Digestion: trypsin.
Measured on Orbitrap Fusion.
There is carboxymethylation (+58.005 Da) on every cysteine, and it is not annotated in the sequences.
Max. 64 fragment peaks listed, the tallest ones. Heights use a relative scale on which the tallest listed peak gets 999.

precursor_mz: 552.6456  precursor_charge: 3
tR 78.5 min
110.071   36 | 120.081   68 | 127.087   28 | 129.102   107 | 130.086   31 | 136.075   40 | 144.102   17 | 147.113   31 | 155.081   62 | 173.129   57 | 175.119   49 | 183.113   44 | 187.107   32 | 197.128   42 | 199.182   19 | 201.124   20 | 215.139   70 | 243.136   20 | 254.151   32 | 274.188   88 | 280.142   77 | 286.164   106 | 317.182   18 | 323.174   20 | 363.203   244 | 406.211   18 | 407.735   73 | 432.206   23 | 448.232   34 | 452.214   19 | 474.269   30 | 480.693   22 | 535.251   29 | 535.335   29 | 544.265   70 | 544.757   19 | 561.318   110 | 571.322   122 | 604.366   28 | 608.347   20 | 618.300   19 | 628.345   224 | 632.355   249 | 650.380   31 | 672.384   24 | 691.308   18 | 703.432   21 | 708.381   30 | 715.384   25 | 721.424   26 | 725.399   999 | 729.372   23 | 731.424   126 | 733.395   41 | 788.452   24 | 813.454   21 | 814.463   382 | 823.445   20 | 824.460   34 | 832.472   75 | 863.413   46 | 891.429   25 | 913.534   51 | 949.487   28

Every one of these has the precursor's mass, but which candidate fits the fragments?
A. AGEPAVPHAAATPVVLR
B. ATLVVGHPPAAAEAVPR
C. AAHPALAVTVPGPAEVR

Chosen: C (AAHPALAVTVPGPAEVR).

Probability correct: 0.99
Matched peaks: 110.07 = H immonium, 127.09 = internal-PG-28, 155.08 = internal-PG, 173.13 = internal-VT-28, 175.12 = y1, 183.11 = internal-VT-18, 197.13 = internal-VP, 201.12 = internal-VT, 254.15 = internal-VPG, 274.19 = y2, 280.14 = b3, 286.16 = y5(2+), 323.17 = internal-PGPA, 363.20 = y7(2+), 407.74 = b9-18(2+), 448.23 = b5, 452.21 = internal-PGPAE, 474.27 = y4, 561.32 = b6, 571.32 = y5, 628.35 = y6, 632.36 = b7, 703.43 = a8, 725.40 = y7, 731.42 = b8, 814.46 = b9-18, 824.46 = y8, 832.47 = b9, 913.53 = b10-18